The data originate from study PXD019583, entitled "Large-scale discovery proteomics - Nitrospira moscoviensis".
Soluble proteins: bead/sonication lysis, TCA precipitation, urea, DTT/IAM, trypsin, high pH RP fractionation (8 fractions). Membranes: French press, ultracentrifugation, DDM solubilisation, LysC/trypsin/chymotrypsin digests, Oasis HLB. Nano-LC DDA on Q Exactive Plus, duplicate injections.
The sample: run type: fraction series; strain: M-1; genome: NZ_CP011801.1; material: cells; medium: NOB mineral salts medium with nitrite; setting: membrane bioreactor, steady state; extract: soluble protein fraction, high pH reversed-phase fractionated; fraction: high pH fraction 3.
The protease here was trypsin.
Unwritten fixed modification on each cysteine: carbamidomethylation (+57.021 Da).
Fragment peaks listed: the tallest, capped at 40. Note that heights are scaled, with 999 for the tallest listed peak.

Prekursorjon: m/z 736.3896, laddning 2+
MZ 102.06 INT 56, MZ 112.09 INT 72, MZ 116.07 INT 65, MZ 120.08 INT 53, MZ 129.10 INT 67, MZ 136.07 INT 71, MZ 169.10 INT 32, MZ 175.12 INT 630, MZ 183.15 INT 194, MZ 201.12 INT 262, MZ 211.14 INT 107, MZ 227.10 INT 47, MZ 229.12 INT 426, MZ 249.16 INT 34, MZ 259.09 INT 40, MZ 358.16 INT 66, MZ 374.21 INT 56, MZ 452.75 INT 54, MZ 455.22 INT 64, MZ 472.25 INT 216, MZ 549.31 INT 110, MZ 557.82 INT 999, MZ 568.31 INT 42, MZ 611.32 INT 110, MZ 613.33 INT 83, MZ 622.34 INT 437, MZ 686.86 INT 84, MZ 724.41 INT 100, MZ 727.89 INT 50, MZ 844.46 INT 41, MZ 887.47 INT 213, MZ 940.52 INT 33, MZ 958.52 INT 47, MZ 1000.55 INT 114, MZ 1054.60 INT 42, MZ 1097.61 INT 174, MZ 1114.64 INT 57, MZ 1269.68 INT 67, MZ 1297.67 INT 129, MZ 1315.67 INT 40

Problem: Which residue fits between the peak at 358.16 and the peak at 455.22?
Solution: Measured gap 97.06 versus residue mass 97.05: a match to proline (P).

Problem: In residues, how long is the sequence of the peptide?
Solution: 12 amino acid residues.

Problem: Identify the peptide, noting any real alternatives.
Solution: VEEPIYIRPAER [0.90]

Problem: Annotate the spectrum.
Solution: 175.12 y1 | 472.25 y4 | 452.75 y7 2+ | 1114.64 y9 | 557.82 y9 2+ | 622.34 y10 2+ | 686.86 y11 2+ | 229.12 b2 | 358.16 b3 | 455.22 b4 | 1000.55 b8 | 1097.61 b9 | 549.31 b9 2+ | 1297.67 b11 | 611.32 y5-NH3 | 724.41 y6-NH3 | 887.47 y7-NH3 | 613.33 y10-H2O 2+ | 201.12 a2 | 1269.68 a11 | 727.89 precursor-NH3 2+ | 169.10 int PA | 183.15 int PI-CO | 211.14 int PI | 227.10 int EP | 259.09 int EE | 374.21 int PIY | 102.06 imm. E | 112.09 imm. R-NH3 | 136.07 imm. Y

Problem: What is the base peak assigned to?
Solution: m/z 557.82 is labelled y9 2+, which refers to the last 9 residues (PIYIRPAER), charge 2+.

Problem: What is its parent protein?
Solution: Putative Nitrite oxidoreductase, beta subunit (NITMOv2_4027, A0A0K2GHK9), residues 414 to 425 (not unique: other genes encoding it, 3).

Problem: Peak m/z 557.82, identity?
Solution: At m/z 557.82 the ion is y9 2+, which denotes the last 9 residues (PIYIRPAER), charge 2+.